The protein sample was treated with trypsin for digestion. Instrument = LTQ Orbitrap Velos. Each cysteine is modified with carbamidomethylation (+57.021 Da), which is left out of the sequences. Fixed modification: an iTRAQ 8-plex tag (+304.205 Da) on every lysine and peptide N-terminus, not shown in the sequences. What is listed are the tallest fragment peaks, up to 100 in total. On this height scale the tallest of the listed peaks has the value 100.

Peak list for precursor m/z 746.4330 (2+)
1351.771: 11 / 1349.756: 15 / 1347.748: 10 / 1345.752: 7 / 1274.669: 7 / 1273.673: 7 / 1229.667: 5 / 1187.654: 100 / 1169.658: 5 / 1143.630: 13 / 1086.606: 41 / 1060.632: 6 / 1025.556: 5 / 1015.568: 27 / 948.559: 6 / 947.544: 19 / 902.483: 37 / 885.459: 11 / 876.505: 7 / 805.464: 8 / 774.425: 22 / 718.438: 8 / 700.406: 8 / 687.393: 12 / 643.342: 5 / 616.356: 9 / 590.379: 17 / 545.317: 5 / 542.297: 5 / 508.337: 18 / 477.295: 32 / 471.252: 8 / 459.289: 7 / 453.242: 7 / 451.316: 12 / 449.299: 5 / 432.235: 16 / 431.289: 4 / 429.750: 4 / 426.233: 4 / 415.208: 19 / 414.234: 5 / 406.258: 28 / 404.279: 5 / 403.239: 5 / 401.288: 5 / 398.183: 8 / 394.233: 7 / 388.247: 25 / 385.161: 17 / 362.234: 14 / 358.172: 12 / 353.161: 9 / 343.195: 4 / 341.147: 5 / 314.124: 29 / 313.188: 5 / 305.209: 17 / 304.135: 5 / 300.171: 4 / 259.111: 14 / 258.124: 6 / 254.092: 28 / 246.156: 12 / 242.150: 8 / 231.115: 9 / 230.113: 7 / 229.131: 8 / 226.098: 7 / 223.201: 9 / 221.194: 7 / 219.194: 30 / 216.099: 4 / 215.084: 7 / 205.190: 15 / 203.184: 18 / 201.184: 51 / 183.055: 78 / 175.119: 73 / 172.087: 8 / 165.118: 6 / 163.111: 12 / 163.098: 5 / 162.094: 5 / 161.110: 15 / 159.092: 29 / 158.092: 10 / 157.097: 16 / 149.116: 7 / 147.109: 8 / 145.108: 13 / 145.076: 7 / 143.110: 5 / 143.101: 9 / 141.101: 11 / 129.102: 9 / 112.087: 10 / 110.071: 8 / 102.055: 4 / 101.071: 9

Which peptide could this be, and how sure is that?
TAIQSAAIWAR - firm

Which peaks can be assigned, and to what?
[(175.119, "y1"), (1086.606, "y10"), (902.483, "y8"), (477.295, "b2"), (159.092, "immonium W"), (406.258, "b1"), (1015.568, "y9"), (774.425, "y7"), (947.544, "b7"), (415.208, "y3-NH3"), (590.379, "b3"), (432.235, "y3"), (358.172, "internal QSAA"), (687.393, "y6"), (246.156, "y2"), (885.459, "y8-NH3"), (112.087, "immonium R-NH3"), (158.092, "y1-NH3"), (616.356, "y5"), (101.071, "immonium Q"), (718.438, "b4"), (229.131, "y2-NH3"), (805.464, "b5"), (876.505, "b6"), (230.113, "internal SAA"), (459.289, "b2-H2O"), (1060.632, "b8"), (449.299, "a2"), (313.188, "internal AIQ"), (545.317, "y4"), (300.171, "y5-NH3^2+"), (343.195, "internal SAAI")]

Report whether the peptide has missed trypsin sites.
The peptide contains none.

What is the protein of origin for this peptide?
Ribulose bisphosphate carboxylase large chain (rbcL, Q9TK52), residues 278 to 288.